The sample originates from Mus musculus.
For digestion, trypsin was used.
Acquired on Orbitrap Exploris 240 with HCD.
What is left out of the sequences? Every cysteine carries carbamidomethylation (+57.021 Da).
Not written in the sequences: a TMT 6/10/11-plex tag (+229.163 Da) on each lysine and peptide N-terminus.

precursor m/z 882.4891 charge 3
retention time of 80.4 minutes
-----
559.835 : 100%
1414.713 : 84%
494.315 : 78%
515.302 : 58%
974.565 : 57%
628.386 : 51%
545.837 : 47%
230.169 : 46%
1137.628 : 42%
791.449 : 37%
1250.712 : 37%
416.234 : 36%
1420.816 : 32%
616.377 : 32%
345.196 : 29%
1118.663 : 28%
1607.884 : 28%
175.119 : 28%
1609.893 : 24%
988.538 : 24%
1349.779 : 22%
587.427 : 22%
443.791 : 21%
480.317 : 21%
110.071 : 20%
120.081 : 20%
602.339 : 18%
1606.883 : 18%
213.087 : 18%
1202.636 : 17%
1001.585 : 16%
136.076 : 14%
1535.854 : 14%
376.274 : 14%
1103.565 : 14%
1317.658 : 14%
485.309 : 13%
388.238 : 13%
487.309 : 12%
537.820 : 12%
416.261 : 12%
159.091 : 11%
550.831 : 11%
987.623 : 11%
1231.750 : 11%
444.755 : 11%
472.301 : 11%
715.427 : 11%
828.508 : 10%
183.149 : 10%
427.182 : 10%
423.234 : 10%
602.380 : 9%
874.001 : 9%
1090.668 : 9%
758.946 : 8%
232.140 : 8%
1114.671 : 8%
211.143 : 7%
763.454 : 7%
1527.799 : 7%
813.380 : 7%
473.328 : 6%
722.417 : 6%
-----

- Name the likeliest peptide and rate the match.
  KPTTTMIPDVDCLLWAIGR 99%

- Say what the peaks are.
  - y1+ +R, 175.119
- y2+ +G, 232.140
- y4+ +AI, 416.261
- y5+ +W, 602.339
- y6+ +L, 715.427
- y7+ +L, 828.508
- y8+ +C, 988.538
- y9+ +D, 1103.565
- y10+ +V, 1202.636
- y11+ +D, 1317.658
- y12+ +P, 1414.713
- y13+ +I, 1527.799
- b1+ +K, 587.427
- b4++ +PTT, 443.791
- b5+ +T, 987.623
- b5++, 494.315
- b6+ +M, 1118.663
- b6++, 559.835
- b7+ +I, 1231.750
- b7++, 616.377
- b9++ +PD, 722.417
- b5-H2O++, 485.309
- b6-H2O++, 550.831
- a6+, 1090.668
- IP-CO internal, 183.149
- IP internal, 211.143
- PD internal, 213.087
- PDVD internal, 427.182
- immonium W, 159.091
- intact tag, 230.169

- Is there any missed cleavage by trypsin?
  None were missed.

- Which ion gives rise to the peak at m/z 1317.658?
  The peak at m/z 1317.658 is the ion y11+, which here means the last 11 residues (DVDCLLWAIGR), charge 1+.

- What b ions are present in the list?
  b1, b4, b5, b6, b7 and b9.